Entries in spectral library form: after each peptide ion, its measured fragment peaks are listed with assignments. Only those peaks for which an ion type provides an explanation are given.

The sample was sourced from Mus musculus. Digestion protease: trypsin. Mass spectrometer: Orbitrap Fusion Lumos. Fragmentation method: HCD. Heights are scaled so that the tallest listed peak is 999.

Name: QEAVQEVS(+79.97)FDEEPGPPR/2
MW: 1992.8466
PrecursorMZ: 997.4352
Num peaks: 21
175.118 234 y1
240.097 136 b2-18
258.109 414 b2
284.127 137 EPG internal
311.134 193 b3-18
312.121 204 b3-17
329.145 545 b3
357.179 156 VQE internal
410.207 256 b4-18
411.194 183 b4-17
506.274 143 y5-17
523.299 999 y5
652.338 200 y6
781.383 318 y7
896.416 275 y8
1043.487 163 y9
1112.496 453 y10-98
1211.571 542 y11-98
1340.594 355 y12-98
1468.646 272 y13-98
1567.725 180 y14-98
P(correct): 0.99

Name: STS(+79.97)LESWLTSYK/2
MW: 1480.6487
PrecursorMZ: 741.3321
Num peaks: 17
129.102 999 y1-18
130.086 196 y1-17
136.076 415 immonium Y
147.112 390 y1
189.087 266 b2
258.110 260 b3-98
310.174 222 y2
371.195 165 b4-98
397.209 398 y3
498.257 491 y4
598.296 227 y10-98^2
611.345 356 y5
797.414 288 y6
884.451 930 y7
1013.492 832 y8
1126.571 247 y9
1195.593 200 y10-98
P(correct): 0.98